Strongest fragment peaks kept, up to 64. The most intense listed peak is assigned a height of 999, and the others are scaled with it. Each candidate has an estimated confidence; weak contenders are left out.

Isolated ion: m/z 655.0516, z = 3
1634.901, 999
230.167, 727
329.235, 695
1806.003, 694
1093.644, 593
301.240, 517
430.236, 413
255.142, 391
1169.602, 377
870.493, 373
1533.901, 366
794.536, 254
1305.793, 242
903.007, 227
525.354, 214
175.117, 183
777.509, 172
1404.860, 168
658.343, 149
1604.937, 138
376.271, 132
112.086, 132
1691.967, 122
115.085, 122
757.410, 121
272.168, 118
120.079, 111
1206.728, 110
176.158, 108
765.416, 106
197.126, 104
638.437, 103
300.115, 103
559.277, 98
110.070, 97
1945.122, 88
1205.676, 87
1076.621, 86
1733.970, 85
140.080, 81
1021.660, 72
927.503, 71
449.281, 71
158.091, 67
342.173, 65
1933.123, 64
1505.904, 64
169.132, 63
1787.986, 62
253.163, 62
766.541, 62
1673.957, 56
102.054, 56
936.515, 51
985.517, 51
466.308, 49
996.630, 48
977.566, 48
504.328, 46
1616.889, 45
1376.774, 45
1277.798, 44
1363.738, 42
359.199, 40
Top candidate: [TMT6plex]-VPVLRPSDLVVEASPR (99%)
PTMs: a TMT 6/10/11-plex tag on the N-terminus | Formula: C85[13C]4H152N23[15N]O25 | Error: -6.9 ppm | Intensity explained: 77% | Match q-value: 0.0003 | Protein match: Serine/threonine-protein phosphatase 2A 55 kDa regulatory subunit B (NEMVEDRAFT_v1g192352, A7SQ97) | Protein's organism: Nematostella vectensis
Labelled peaks:
mz,ion
102.054,immonium E
112.086,immonium R-NH3
158.091,y1-NH3
169.132,int(PV-CO)
175.117,y1
197.126,int(PV)
230.167,intact tag
255.142,y2-NH3
272.168,y2
300.115,int(PSD)
301.240,a1
329.235,b1
342.173,y3-NH3
359.199,y3
430.236,y4
466.308,int(PVLR)
525.354,b3
559.277,y5
638.437,b4
658.343,y6
757.410,y7
766.541,a5
777.509,b5-NH3
794.536,b5
870.493,y8
985.517,y9
1076.621,b8-NH3
1093.644,b8
1169.602,y11
1206.728,b9
1277.798,a10
1305.793,b10
1404.860,b11
1505.904,a12
1533.901,b12
1604.937,b13
1616.889,y15-H2O
1634.901,y15
1673.957,b14-H2O
1691.967,b14

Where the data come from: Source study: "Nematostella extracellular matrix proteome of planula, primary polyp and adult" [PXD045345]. The analysed material came from Nematostella vectensis. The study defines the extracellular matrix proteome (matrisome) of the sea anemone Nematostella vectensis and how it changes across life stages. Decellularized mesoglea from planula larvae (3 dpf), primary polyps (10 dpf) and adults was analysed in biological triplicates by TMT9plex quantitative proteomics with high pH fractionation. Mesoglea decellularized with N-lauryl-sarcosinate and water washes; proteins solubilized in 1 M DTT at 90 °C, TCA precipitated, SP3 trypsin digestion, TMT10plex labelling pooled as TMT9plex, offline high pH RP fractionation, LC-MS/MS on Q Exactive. Sample details: material: decellularized mesoglea (extracellular matrix). Digestion was done with trypsin. Instrument | Q Exactive.